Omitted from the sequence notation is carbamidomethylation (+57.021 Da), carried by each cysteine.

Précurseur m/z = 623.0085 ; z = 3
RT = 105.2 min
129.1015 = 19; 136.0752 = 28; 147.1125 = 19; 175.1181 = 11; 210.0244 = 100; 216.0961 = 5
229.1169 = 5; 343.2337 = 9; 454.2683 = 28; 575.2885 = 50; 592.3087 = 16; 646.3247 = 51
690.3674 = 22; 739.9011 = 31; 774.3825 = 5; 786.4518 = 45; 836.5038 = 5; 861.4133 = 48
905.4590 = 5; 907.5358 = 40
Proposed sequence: VQRLPIEAVSQASANQR [90%]
Mods: none; Molecular formula: C78H135N27O26; Theoretical neutral mass: 1866.0072 Da; Bonds covered: 7 of 16; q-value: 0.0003; Source protein: RNA helicase (hrpA, Q88EC0); Location: 385-401; Species: Pseudomonas putida; Measured neutral mass: 1866.004 Da; Residues whose order the peaks leave open: V1-E7, S13-Q16
Labelled peaks: 646.32 -> y6 | 575.29 -> y5 | 861.41 -> y8 | 907.54 -> b8 | 454.27 -> b8^2 | 175.12 -> y1 | 774.38 -> y7 | 216.10 -> internal SQ | 836.50 -> b7

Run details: Organism of origin: Pseudomonas putida KT2440. Sample conditions: strain: PaW85 (KT2440 isogenic); material: whole cells; genotype: wild type; medium: M9 glucose + casamino acids; time: mid-log phase. Digestion enzyme: trypsin. Mass spectrometer used: LTQ Orbitrap XL.